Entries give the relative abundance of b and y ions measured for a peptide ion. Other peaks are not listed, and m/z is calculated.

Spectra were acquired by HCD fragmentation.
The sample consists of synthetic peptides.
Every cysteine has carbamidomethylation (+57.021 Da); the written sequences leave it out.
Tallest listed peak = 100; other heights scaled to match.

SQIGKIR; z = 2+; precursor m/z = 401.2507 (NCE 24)
175.119 6 y1
216.098 82 b2
237.163 1 y4 2+
288.203 5 y2
293.705 10 y5 2+
329.182 7 b3
357.735 5 y6 2+
386.203 1 b4
416.298 4 y3
473.319 74 y4
514.298 1 b5
586.404 100 y5
627.382 2 b6
714.462 1 y6

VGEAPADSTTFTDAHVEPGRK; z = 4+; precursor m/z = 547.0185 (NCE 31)
147.113 3 y1
157.097 30 b2
229.148 2 y4 2+
286.140 23 b3
343.203 1 y6 2+
357.177 36 b4
360.235 1 y3
370.528 1 y10 3+
411.733 17 y7 2+
419.551 3 y11 3+
447.251 36 y8 2+
453.233 2 y12 3+
457.288 58 y4
504.765 17 y9 2+
525.267 12 b6
555.289 74 y10 2+
586.331 42 y5
610.299 20 y17 3+
628.823 100 y11 2+
633.978 3 y18 3+
640.294 18 b7
679.347 88 y12 2+
685.399 37 y6
727.326 7 b8
729.870 21 y13 2+
773.386 13 y14 2+
800.368 7 b16 2+
822.458 15 y7
828.373 3 b9
830.900 11 y15 2+
866.418 7 y16 2+
893.495 8 y8
914.945 3 y17 2+
929.421 2 b10
1008.522 6 y9
1109.570 6 y10
1256.638 2 y11

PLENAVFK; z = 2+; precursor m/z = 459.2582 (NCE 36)
147.113 56 y1
211.144 37 b2
294.181 100 y2
340.187 25 b3
393.250 24 y3
454.230 22 b4
464.287 13 y4
525.267 43 b5
578.330 17 y5
624.335 5 b6
707.372 37 y6
820.456 36 y7

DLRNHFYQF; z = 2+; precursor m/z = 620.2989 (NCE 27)
166.086 5 y1
294.145 20 y2
318.664 8 b5 2+
385.219 4 b3
392.198 38 b6 2+
457.208 9 y3
473.730 45 b7 2+
499.262 4 b4
506.243 1 y7 2+
537.759 100 b8 2+
562.785 14 y8 2+
604.277 3 y4
636.321 40 b5
741.336 2 y5
783.390 44 b6
855.378 2 y6
946.453 49 b7
1011.480 1 y7
1074.512 4 b8

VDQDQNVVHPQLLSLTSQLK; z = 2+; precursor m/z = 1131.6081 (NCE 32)
147.113 13 y1
215.103 5 b2
260.197 16 y2
343.161 9 b3
388.255 10 y3
458.188 14 b4
475.287 18 y4
576.335 22 y5
586.247 10 b5
689.419 9 y6
700.290 20 b6
732.433 5 y13 2+
743.886 4 b13 2+
776.451 20 y7
799.358 37 b7
838.988 7 y15 2+
889.535 14 y8
898.427 15 b8
903.018 7 y16 2+
960.531 6 y17 2+
1002.619 6 y9
1024.560 8 y18 2+
1035.485 52 b9
1058.555 4 b19 2+
1130.678 5 y10
1227.731 100 y11
1260.597 5 b11
1364.790 39 y12
1373.681 5 b12
1463.858 18 y13
1486.765 7 b13
1573.797 6 b14
1686.881 7 b15

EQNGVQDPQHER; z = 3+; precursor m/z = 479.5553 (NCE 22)
175.119 1 y1
221.114 1 y3 2+
258.108 7 b2
285.143 1 y4 2+
304.162 1 y2
333.670 27 y5 2+
372.151 1 b3
391.183 28 y6 2+
441.220 3 y3
455.212 74 y7 2+
504.746 24 y8 2+
528.241 1 b5
533.257 56 y9 2+
567.252 1 b10 2+
569.279 1 y4
590.279 100 y10 2+
654.308 3 y11 2+
666.332 9 y5
771.327 1 b7
781.359 3 y6
909.417 2 y7

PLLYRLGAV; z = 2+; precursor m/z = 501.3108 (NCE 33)
118.086 4 y1
189.123 2 y2
211.144 32 b2
246.145 1 y3
322.200 2 b5 2+
324.228 4 b3
359.229 1 y4
378.742 1 b6 2+
396.242 1 y7 2+
407.253 1 b7 2+
442.771 1 b8 2+
452.784 1 y8 2+
487.292 1 b4
515.330 6 y5
643.393 2 b5
678.393 38 y6
756.477 1 b6
791.477 100 y7
813.498 2 b7
884.535 3 b8
904.561 50 y8

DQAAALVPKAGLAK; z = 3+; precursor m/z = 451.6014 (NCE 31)
147.113 15 y1
218.150 5 y2
244.093 36 b2
315.130 6 b3
342.724 31 y7 2+
386.167 2 b4
388.255 3 y4
392.258 10 y8 2+
448.800 7 y9 2+
457.204 3 b5
459.293 11 y5
484.319 11 y10 2+
519.837 11 y11 2+
555.356 12 y12 2+
587.388 8 y6
684.440 100 y7
783.509 19 y8
896.593 5 y9
967.630 3 y10

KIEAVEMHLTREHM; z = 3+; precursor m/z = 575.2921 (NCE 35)
150.058 21 y1
242.186 24 b2
287.117 43 y2
371.229 11 b3
393.700 4 y6 2+
401.212 4 b7 2+
416.160 11 y3
442.266 6 b4
462.229 66 y7 2+
469.742 15 b8 2+
527.750 41 y8 2+
541.334 9 b5
572.261 21 y4
592.271 32 y9 2+
641.805 30 y10 2+
673.309 94 y5
677.324 50 y11 2+
719.380 5 b12 2+
741.845 99 y12 2+
786.393 100 y6
787.909 3 b13 2+
798.387 56 y13 2+
801.417 19 b7
923.452 69 y7
938.476 3 b8
1054.492 26 y8
1183.535 21 y9
1282.603 3 y10